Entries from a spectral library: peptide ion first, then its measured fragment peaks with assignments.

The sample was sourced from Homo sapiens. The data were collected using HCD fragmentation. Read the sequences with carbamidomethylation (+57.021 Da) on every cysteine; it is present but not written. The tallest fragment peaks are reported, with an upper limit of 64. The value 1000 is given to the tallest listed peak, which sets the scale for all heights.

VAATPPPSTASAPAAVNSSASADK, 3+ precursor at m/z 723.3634
129.102 | 326 "y1-18"
136.075 | 88
137.115 | 108
141.101 | 93
143.117 | 221 "a2"
147.112 | 92 "y1"
169.096 | 200
171.112 | 361 "b2"
172.132 | 80
174.057 | 218
210.024 | 265
240.132 | 226 "int. APA"
242.149 | 242 "b3"
244.092 | 96
303.099 | 481
325.187 | 82 "b4-18"
343.196 | 193 "b4"
356.059 | 81
402.164 | 76
418.906 | 484
420.514 | 227
421.586 | 231
421.924 | 309
434.973 | 81
498.260 | 79
552.203 | 94
559.279 | 438 "y12^2"
559.773 | 93
581.812 | 91
597.300 | 714
597.636 | 1000
602.659 | 634
603.888 | 109
606.642 | 177
606.982 | 251
608.648 | 208
622.284 | 192
627.854 | 612
629.255 | 310
629.577 | 74
630.818 | 448
631.325 | 563
635.869 | 98
636.837 | 391
638.305 | 78 "y14^2"
638.873 | 243
639.346 | 268
641.329 | 207
643.834 | 219
665.308 | 107 "y7"
691.334 | 198
695.279 | 246
709.343 | 235
727.476 | 79
779.349 | 459 "y8"
864.919 | 259 "y19^2"
878.415 | 299 "y9"
913.440 | 269 "y20^2"
913.942 | 462 "y20^2 M+1"
949.448 | 275 "y10"
1020.492 | 84 "y11"
1021.468 | 74
1051.536 | 107 "b12"
1117.543 | 638 "y12"
Match probability: 99%

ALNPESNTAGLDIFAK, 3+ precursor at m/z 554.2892
101.071 | 56
102.055 | 148 "E immonium"
120.081 | 381 "F immonium"
129.102 | 134 "y1-18"
130.064 | 60
130.086 | 103 "y1-17"
136.075 | 172
143.117 | 163 "int. GL-28"
147.112 | 211 "y1"
157.133 | 1000 "a2"
159.091 | 73
171.112 | 81 "int. GL"
175.087 | 89
175.119 | 111
185.128 | 575 "b2"
185.164 | 65
187.143 | 59
199.107 | 126 "int. PE-28"
199.179 | 68
201.123 | 127 "y2-17"
212.102 | 115 "int. NP"
215.138 | 59
218.150 | 233 "y2"
227.102 | 240 "int. PE"
228.133 | 93 "int. LN"
229.116 | 69 "int. LD"
261.158 | 54 "int. IF"
286.139 | 171 "int. GLD"
288.202 | 147
299.171 | 180 "b3"
314.132 | 95 "int. PES"
341.146 | 76 "int. NPE"
357.174 | 62 "int. AGLD"
365.217 | 321 "y3"
376.185 | 64 "int. DIF"
399.222 | 57 "int. GLDI"
410.165 | 61
428.176 | 109 "int. NPES"
432.241 | 54
476.870 | 167
478.301 | 210 "y4"
494.880 | 104
511.209 | 100
582.249 | 59
593.327 | 300 "y5"
594.341 | 90
595.314 | 76
617.322 | 66
625.257 | 93
643.265 | 68
663.372 | 60
666.353 | 79
672.842 | 146 "y13-18^2"
681.843 | 72 "y13^2"
706.412 | 116 "y6"
726.332 | 52 "b7"
763.432 | 846 "y7"
809.375 | 75 "b8-18"
810.364 | 105 "b8-17"
827.376 | 70
834.473 | 238 "y8"
878.429 | 55
935.503 | 54
1136.582 | 61 "y11"
Match probability: 99%